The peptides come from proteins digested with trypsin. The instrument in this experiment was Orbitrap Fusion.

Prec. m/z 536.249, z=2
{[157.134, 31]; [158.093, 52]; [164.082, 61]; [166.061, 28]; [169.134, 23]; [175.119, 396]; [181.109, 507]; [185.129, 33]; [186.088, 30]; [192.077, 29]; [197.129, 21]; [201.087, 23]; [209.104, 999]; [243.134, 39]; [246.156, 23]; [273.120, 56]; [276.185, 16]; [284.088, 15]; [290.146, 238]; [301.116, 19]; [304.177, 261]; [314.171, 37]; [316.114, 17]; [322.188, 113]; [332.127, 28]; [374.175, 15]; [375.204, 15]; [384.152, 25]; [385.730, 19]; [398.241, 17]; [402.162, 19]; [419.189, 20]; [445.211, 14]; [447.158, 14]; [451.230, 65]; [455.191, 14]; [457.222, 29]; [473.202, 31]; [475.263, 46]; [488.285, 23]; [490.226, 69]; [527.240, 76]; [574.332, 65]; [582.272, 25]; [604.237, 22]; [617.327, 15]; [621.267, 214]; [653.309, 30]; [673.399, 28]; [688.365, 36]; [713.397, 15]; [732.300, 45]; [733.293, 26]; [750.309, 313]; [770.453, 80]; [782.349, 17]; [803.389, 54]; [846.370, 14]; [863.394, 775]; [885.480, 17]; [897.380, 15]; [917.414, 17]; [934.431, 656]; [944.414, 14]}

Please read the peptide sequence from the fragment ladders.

Converting the precursor at m/z 536.249 (2+) to neutral mass gives 1070.483 Da.

The y-ion series, read from the C-terminus, with a start of 19.018 (water plus a proton):
y1 175.119: +156.101 = R
y2 290.146: +115.027 = D
y3 419.189: +129.043 = E
y4 490.226: +71.037 = A
y5 621.267: +131.041 = M
y6 750.309: +129.042 = E
y7 863.394: +113.085 = L/I
y8 934.431: +71.037 = A
From the last y ion to the whole peptide (MH+): 137.06 = H

Reading the b ions from the N-terminus, with a proton (1.007) as the start:
b2 209.104: +208.097 = a gap, perhaps A + H
b3 322.188: +113.084 = L/I
b4 451.230: +129.042 = E
b5 582.272: +131.042 = M
b6 653.309: +71.037 = A
b7 782.349: +129.040 = E
b8 897.380: +115.031 = D
How far from the last b ion to MH+ minus water? 156.10 = R

With a calculated mass of 1070.481 Da, HAIEMAEDR is the matched peptide. Note that the steps do not separate L from I.

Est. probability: 99%
Fragment annotation: y1 = 175.119; y2 = 290.146; y3 = 419.189; y4 = 490.226; y5 = 621.267; y6 = 750.309; y7 = 863.394; y8 = 934.431; b2 = 209.104; b3 = 322.188; b4 = 451.230; b5 = 582.272; b6 = 653.309; b7 = 782.349; b8 = 897.380; y1-NH3 = 158.093; y2-NH3 = 273.120; y3-NH3 = 402.162; y4-NH3 = 473.202; y5-NH3 = 604.237; y6-H2O = 732.300; y7-NH3 = 846.370; b3-H2O = 304.177; a2 = 181.109; precursor-H2O(2+) = 527.240; internal AI-CO = 157.134; internal AI = 185.129; internal AE = 201.087; internal IE = 243.134; internal AIE = 314.171; internal AED = 316.114; internal EMA = 332.127; internal IEM = 374.175; internal AIEM = 445.211; internal MAED = 447.158
Probable second peptide in the scan: ANDPVVAQTR [z=2] - b2 = 186.088; b3 = 301.116; y4 = 475.263; y5 = 574.332; y6 = 673.399; y7 = 770.453; y8 = 885.480